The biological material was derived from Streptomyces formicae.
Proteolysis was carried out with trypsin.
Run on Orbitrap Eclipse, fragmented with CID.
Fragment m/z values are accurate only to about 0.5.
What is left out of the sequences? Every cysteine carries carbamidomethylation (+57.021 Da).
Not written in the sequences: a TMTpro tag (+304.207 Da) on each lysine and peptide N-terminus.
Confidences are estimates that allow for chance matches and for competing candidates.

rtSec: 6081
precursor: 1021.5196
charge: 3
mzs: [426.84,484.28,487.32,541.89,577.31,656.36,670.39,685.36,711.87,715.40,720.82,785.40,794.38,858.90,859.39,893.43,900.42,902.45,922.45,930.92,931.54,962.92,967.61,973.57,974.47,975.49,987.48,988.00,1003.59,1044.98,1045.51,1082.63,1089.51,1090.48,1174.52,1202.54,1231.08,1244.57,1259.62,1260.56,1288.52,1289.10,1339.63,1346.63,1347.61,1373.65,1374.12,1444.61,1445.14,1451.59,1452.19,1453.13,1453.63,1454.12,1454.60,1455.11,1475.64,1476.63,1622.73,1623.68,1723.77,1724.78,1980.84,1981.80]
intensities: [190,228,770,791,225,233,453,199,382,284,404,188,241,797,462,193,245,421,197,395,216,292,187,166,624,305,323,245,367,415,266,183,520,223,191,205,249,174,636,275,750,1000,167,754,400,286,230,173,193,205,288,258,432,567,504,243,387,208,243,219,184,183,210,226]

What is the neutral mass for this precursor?
The m/z less the proton mass (1.00728), all multiplied by 3, is 3061.537 Da.

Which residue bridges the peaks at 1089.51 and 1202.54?
The gap equals 113.03 and corresponds to leucine or isoleucine (L/I), which has a residue mass of 113.08.

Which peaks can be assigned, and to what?
y5 487.32, y7 +LD 715.40, y9 +CV 974.47, y10 +D 1089.51, y11 +L 1202.54, y12 +G 1259.62, y13 +S 1346.63, y14 +E 1475.64, y15 +F 1622.73, y16 +T 1723.77, y18 +AW 1980.84, b2²⁺ +KD 426.84, b3 +D 967.61, b3²⁺ 484.28, b4 +D 1082.63, b4²⁺ 541.89, b5²⁺ +A 577.31, b6 +W 1339.63, b6²⁺ 670.39, b7²⁺ +T 720.82, b8²⁺ +F 794.38, b9²⁺ +E 858.90, b10²⁺ +S 902.45, b11²⁺ +G 930.92, b12²⁺ +L 987.48, b13²⁺ +D 1044.98, b15²⁺ +CV 1174.52, b16²⁺ +L 1231.08, b17²⁺ +D 1289.10, b19²⁺ +GI 1373.65, b21²⁺ +AA 1445.14, b11-NH3²⁺ or b11-H2O²⁺ 922.45, y9 iso1 975.49, y10 iso1 1090.48, y12 iso1 1260.56, y13 iso1 1347.61, y14 iso1 1476.63, y15 iso1 1623.68, y16 iso1 1724.78, y18 iso1 1981.80

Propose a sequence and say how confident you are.
KDDDAWTFESGLDCVLDGIAAR (prob. 99%)

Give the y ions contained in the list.
y5, y7, y9, y10, y11, y12, y13, y14, y15, y16 and y18.

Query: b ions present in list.
b2, b3, b4, b5, b6, b7, b8, b9, b10, b11, b12, b13, b15, b16, b17, b19 and b21.